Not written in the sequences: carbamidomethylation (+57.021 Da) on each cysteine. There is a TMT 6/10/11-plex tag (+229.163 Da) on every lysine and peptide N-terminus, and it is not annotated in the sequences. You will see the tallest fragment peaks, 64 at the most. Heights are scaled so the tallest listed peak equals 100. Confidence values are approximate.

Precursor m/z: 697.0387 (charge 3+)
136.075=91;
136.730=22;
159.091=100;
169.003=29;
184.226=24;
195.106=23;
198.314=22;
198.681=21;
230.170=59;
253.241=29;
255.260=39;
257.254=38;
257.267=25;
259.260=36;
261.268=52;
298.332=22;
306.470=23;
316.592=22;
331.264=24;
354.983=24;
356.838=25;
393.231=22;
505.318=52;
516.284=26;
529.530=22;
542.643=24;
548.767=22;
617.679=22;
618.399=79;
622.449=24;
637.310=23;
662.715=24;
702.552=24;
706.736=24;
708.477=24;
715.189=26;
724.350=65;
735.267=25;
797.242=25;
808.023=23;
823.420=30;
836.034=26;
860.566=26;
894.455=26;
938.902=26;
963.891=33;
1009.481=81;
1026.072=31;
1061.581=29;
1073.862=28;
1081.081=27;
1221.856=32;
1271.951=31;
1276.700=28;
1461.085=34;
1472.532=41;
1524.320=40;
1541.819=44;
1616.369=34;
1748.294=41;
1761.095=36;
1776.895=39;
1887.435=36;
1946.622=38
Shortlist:
1. YAMEVADYWLLEK | 0.99
Theoretical neutral mass: 2088.1007 Da | Error: -3.1 ppm | Explained intensity: 28% | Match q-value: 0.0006 | Protein: Large ribosomal subunit protein bL17m (MGAL_10B092953, A0A8B6DUV8) | Protein positions: 364-376 | Taxon: Mytilus galloprovincialis | Measured neutral mass: 2088.094 Da
Explained peaks: y2 = 505.318 | y3 = 618.399 | b1 = 393.231 | b4 = 724.350 | b5 = 823.420 | b6 = 894.455 | b7 = 1009.481 | immonium Y = 136.075 | immonium W = 159.091 | tag ion = 230.170

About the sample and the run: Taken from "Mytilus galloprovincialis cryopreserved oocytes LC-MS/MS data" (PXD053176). The origin of the sample is Mytilus galloprovincialis. Experimental condition: material: oocytes; multiplexed conditions: seawater control, DMSO 1.5 M, ethylene glycol 1.5 M, each cryoprotectant with flash freezing or monitored slow freezing; fraction: 5. Enzymatic digestion was performed using trypsin. The measurements were made on LTQ Orbitrap Elite.